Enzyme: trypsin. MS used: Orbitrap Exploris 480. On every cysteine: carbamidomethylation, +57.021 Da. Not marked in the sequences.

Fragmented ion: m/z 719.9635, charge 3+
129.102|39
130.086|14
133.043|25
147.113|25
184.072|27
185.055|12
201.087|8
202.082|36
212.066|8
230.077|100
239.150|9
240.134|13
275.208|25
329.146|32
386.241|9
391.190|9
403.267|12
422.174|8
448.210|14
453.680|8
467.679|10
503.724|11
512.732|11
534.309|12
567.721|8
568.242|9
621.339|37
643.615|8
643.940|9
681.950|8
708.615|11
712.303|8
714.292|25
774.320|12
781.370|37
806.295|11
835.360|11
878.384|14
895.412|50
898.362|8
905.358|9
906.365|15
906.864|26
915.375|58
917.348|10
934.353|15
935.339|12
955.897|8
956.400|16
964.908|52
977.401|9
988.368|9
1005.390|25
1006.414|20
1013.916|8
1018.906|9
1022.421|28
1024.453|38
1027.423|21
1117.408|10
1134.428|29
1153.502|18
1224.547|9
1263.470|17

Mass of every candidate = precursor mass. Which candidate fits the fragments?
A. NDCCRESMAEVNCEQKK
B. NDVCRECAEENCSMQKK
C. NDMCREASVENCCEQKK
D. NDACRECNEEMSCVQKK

Candidate B: NDVCRECAEENCSMQKK. Ion types: b and y; matched: 6 for A, 26 for B, 7 for C and 6 for D.

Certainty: 99%
Identified fragments:
mz,ion
129.102,y_1-H2O
130.086,y_1-NH3
133.043,imm. C(cam)
147.113,y_1
201.087,AE internal
202.082,a_2
212.066,b_2-H2O
230.077,b_2
275.208,y_2
329.146,b_3
386.241,y_3-NH3
391.190,y_6 2+
403.267,y_3
448.210,y_7 2+
467.679,b_7 2+
503.724,y_8-H2O 2+
512.732,y_8 2+
534.309,y_4
567.721,b_9 2+
568.242,y_9-H2O 2+
621.339,y_5
681.950,y_16 3+
714.292,precursor-NH3 3+
774.320,b_6
781.370,y_6
835.360,y_13 2+
878.384,y_7-NH3
895.412,y_7
906.365,y_14-H2O 2+
906.864,y_14-NH3 2+
915.375,y_14 2+
934.353,b_7
955.897,y_15-H2O 2+
956.400,y_15-NH3 2+
964.908,y_15 2+
988.368,b_8-NH3
1005.390,b_8
1013.916,y_16-NH3 2+
1022.421,y_16 2+
1024.453,y_8
1117.408,b_9-NH3
1134.428,b_9
1153.502,y_9
1224.547,y_10
1263.470,b_10